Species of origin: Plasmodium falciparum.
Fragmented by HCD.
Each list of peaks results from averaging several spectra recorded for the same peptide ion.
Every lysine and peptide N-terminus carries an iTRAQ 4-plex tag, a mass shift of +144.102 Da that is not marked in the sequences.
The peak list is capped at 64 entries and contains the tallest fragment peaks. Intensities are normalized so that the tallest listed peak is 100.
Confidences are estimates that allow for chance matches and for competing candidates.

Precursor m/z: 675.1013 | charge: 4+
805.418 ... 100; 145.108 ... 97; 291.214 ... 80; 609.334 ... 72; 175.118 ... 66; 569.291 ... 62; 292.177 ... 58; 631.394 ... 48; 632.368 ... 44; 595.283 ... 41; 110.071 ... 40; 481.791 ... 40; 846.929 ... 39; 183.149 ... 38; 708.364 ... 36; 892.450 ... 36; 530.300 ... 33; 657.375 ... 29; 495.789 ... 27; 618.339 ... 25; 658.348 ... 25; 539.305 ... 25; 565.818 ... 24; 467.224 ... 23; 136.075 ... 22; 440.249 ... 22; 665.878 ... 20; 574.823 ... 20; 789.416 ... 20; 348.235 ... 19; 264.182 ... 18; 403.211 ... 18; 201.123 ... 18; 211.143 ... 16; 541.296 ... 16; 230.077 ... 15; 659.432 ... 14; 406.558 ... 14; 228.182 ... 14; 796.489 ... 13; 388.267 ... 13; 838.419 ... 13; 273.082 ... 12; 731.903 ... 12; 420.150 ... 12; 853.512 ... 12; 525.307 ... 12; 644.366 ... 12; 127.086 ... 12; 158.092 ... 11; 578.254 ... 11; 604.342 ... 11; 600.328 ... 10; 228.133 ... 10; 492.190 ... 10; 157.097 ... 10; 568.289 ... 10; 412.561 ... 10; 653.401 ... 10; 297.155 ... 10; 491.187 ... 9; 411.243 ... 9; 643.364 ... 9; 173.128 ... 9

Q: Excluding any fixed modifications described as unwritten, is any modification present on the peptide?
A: No, nothing to report.

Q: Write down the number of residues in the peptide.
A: 21 residues long.

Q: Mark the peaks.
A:
* 175.118 = y1 +R
* 467.224 = y3 +YE
* 595.283 = y4 +Q
* 708.364 = y5 +L
* 805.418 = y6 +P
* 403.211 = y6++
* 892.450 = y7 +S
* 659.432 = b3 +LKE
* 796.489 = b4 +H
* 853.512 = b5 +G
* 495.789 = b6++ +H
* 539.305 = b7++ +S
* 574.823 = b8++ +A
* 618.339 = b9++ +S
* 412.561 = b9+++
* 731.903 = b11++ +LN
* 789.416 = b12++ +D
* 846.929 = b13++ +D
* 158.092 = y1-NH3
* 578.254 = y4-NH3
* 530.300 = b7-H2O++
* 565.818 = b8-H2O++
* 609.334 = b9-H2O++
* 665.878 = b10-H2O++
* 838.419 = b13-NH3++
* 173.128 = internal SL-CO
* 183.149 = internal PL-CO
* 201.123 = internal SL
* 211.143 = internal PL
* 228.133 = internal LN
* 230.077 = internal ND
* 110.071 = imm(H)
* 136.075 = imm(Y)
* 145.108 = intact tag

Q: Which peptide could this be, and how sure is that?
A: LKEHGHSASLNDDLSPLQYER
How sure: 0.99

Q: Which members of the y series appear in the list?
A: y1, y3, y4, y5, y6 and y7.